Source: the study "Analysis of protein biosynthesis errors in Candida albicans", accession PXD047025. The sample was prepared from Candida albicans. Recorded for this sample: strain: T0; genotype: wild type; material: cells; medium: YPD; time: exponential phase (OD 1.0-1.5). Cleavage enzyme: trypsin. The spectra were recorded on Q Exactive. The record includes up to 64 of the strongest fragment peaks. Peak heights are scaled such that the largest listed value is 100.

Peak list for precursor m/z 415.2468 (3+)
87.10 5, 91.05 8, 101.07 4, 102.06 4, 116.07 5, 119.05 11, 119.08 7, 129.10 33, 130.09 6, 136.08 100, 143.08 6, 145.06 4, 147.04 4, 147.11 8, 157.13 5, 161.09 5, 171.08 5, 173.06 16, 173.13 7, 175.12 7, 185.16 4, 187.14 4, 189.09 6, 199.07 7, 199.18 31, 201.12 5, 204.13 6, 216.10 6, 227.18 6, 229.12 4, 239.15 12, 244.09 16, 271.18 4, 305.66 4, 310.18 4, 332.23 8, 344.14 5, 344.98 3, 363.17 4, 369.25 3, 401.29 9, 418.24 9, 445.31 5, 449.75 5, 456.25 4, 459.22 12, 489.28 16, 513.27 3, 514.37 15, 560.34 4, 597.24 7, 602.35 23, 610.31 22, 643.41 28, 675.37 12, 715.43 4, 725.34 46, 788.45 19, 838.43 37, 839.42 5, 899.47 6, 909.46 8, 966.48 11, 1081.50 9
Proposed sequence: IITQLDDLK[+57.0215]K (prob. 0.75)
Ion assignments:
87.10 5 = ?, 91.05 8 = ?, 101.07 4 = immonium Q, 102.06 4 = ?, 116.07 5 = ?, 119.05 11 = ?, 119.08 7 = ?, 129.10 33 = y1-H2O, 130.09 6 = y1-NH3, 136.08 100 = ?, 143.08 6 = ?, 145.06 4 = ?, 147.04 4 = ?, 147.11 8 = y1, 157.13 5 = ?, 161.09 5 = ?, 171.08 5 = ?, 173.06 16 = ?, 173.13 7 = ?, 175.12 7 = ?, 185.16 4 = ?, 187.14 4 = ?, 189.09 6 = ?, 199.07 7 = ?, 199.18 31 = a2, 201.12 5 = ?, 204.13 6 = ?, 216.10 6 = ?, 227.18 6 = b2, 229.12 4 = ?, 239.15 12 = ?, 244.09 16 = ?, 271.18 4 = ?, 305.66 4 = ?, 310.18 4 = ?, 332.23 8 = y2, 344.14 5 = ?, 344.98 3 = ?, 363.17 4 = ?, 369.25 3 = ?, 401.29 9 = ?, 418.24 9 = ?, 445.31 5 = y3, 449.75 5 = y7-H2O++, 456.25 4 = ?, 459.22 12 = ?, 489.28 16 = ?, 513.27 3 = ?, 514.37 15 = ?, 560.34 4 = y4, 597.24 7 = ?, 602.35 23 = ?, 610.31 22 = ?, 643.41 28 = ?, 675.37 12 = y5, 715.43 4 = ?, 725.34 46 = ?, 788.45 19 = y6, 838.43 37 = ?, 839.42 5 = ?, 899.47 6 = ?, 909.46 8 = ?, 966.48 11 = ?, 1081.50 9 = ?